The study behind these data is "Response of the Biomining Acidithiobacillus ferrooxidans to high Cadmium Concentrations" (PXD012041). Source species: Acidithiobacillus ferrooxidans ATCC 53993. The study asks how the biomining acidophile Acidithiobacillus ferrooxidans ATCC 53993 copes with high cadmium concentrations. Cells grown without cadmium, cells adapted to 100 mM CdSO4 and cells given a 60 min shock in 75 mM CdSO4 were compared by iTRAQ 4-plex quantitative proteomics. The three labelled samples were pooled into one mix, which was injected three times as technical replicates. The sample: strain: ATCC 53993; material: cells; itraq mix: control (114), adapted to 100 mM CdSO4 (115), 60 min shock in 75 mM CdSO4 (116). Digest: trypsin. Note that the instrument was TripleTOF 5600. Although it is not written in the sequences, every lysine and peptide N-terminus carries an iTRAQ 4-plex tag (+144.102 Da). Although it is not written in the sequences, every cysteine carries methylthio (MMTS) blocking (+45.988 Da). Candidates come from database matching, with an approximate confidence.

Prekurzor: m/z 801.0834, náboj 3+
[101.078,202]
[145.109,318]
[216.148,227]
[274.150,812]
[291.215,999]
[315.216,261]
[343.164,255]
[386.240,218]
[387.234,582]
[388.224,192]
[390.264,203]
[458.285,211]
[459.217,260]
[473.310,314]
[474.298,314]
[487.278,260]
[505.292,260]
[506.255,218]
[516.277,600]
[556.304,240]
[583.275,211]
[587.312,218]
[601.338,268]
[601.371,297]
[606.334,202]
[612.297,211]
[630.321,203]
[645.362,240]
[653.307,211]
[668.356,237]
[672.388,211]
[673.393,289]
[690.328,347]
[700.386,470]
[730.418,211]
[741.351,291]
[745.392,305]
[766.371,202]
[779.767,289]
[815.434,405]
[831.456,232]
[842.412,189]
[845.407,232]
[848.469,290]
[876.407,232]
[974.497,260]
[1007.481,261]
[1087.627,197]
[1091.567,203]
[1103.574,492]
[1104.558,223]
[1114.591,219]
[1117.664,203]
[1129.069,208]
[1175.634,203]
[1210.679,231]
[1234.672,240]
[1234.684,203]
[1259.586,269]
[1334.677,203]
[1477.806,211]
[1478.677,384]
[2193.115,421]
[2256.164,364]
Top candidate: EIELADKFENMGAQM[Oxidation]VK
Certainty: tentative, 50%
Alternatives: EIELADKFENM[Oxidation]GAQMVK, tentative, 45%
Source protein: Chaperonin GroEL (groEL, B5EN19) | Position in protein: 59-75 | Species: Acidithiobacillus ferrooxidans | Observed mass: 2400.228 Da
Fragment ions for the first candidate:
ion	m/z
y1	291.215
b1	274.150
b2	387.234
b3	516.277
b5	700.386
b6	815.434
b7	1087.627
b8	1234.684
b10	1477.806
y12-H2O²⁺	842.412
internal ADKF	606.334
tag ion	145.109